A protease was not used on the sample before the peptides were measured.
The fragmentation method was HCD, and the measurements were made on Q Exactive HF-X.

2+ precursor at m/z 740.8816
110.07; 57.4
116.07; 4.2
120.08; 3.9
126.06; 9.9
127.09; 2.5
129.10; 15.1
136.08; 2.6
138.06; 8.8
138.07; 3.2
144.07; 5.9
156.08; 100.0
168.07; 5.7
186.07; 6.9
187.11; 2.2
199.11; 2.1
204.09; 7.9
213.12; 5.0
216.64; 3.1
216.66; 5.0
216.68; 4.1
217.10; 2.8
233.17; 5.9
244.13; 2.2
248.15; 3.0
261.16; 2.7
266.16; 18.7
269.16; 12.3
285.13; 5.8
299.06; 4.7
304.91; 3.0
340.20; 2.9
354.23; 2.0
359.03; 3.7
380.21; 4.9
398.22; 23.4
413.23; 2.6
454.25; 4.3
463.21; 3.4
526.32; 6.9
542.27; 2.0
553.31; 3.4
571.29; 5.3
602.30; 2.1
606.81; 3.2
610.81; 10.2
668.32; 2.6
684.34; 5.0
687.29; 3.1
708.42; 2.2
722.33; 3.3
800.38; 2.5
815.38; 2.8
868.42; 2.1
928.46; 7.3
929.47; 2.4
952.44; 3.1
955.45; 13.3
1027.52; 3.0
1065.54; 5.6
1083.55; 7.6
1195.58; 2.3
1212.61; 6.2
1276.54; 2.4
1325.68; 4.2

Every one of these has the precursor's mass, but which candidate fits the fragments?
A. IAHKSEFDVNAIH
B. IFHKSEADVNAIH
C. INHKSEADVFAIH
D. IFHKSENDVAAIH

Result: B, IFHKSEADVNAIH. Per candidate, the matched b and y ions number 13 for A, 20 for B, 8 for C and 16 for D.

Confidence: 99%
Ion assignments:
  110.07 immonium H
  120.08 immonium F
  138.07 y1-H2O
  156.08 y1
  233.17 a2
  261.16 b2
  266.16 int. HK
  269.16 y2
  340.20 y3
  380.21 b3-H2O
  398.22 b3
  413.23 int. FHK
  454.25 y4
  526.32 b4
  542.27 y10^2
  553.31 y5
  571.29 b10^2
  602.30 y11-NH3^2
  606.81 b11^2
  610.81 y11^2
  684.34 y12^2
  868.42 y8
  928.46 b8
  955.45 y9
  1027.52 b9
  1065.54 y10-H2O
  1083.55 y10
  1195.58 b11-NH3
  1212.61 b11
  1325.68 b12